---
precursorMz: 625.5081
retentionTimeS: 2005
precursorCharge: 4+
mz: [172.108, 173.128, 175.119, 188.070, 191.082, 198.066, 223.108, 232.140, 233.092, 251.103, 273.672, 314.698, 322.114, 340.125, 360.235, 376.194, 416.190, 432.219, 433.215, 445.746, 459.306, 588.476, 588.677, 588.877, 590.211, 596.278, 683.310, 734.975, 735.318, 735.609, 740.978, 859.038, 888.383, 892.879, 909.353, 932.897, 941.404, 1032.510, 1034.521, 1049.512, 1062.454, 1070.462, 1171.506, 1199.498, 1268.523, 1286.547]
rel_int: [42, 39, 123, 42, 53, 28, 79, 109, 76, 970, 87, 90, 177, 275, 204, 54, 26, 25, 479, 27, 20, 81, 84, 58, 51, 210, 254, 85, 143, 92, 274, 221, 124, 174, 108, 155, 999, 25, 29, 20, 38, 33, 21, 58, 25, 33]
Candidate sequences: {"DYSDHPSGGSYRDSYESYGNSR": "good, 90%"}
Modifications: none
Chemical formula: C104H143N31O42
Calculated monoisotopic mass: 2498.0007 Da
Error: +1.0 ppm
Explained intensity: 66%
Backbone bonds with an ion: 9 of 21
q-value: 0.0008
Labelled peaks: 175.119: y1+; 376.194: y3+; 433.215: y4+; 596.278: y5+; 683.310: y6+; 1062.454: y9+; 892.879: y16++; 941.404: y17++; 740.978: y20+++; 416.190: y4-NH3+; 932.897: y17-NH3++; 251.103: a2+; 322.114: internal SDH-H2O; 340.125: internal SDH

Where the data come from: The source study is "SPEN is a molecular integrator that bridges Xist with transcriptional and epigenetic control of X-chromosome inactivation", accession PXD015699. The analysed material came from Mus musculus. Conditions of this sample: material: nuclear extract; extract: GFP-trap immunoprecipitate. The digesting enzyme was trypsin. Acquired on Q Exactive HF-X with HCD.